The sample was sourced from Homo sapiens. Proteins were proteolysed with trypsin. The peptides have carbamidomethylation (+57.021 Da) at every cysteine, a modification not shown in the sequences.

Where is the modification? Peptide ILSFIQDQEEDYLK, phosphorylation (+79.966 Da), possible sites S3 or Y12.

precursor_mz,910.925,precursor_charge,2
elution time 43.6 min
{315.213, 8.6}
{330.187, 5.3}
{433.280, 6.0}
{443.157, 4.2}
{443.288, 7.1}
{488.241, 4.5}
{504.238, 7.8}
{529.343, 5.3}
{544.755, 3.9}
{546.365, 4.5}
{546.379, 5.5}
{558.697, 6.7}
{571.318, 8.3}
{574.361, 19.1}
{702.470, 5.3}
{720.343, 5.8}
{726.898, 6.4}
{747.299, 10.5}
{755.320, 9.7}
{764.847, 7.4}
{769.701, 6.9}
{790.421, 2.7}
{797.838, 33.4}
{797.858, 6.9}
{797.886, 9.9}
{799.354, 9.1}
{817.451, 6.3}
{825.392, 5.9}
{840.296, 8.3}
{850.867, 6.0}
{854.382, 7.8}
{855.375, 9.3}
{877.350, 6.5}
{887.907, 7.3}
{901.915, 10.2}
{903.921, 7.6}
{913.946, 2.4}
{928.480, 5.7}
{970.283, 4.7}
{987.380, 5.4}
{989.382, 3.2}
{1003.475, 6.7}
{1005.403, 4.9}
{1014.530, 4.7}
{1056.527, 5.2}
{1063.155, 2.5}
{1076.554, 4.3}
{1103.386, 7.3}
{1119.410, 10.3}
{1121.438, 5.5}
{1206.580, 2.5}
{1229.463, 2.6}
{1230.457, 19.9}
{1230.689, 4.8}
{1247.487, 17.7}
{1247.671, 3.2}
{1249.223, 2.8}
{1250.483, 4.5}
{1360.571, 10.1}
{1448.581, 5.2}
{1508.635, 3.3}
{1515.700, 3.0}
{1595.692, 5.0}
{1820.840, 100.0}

It is Y12, and not S3, that fits b5 at 574.361, y5 at 747.299 and y9 at 1247.487. The modification is placed on Y12, which gives ILSFIQDQEEDY(+79.97)LK.

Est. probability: 0.99
Interpreted peaks:
747.30 y5
1247.49 y9
1360.57 y10
797.84 y12 2+
854.38 y13 2+
574.36 b5
817.45 b7
987.38 y7-NH3
1230.46 y9-NH3
928.48 b8-NH3
546.37 a5
901.92 parent-H2O 2+
1820.84 parent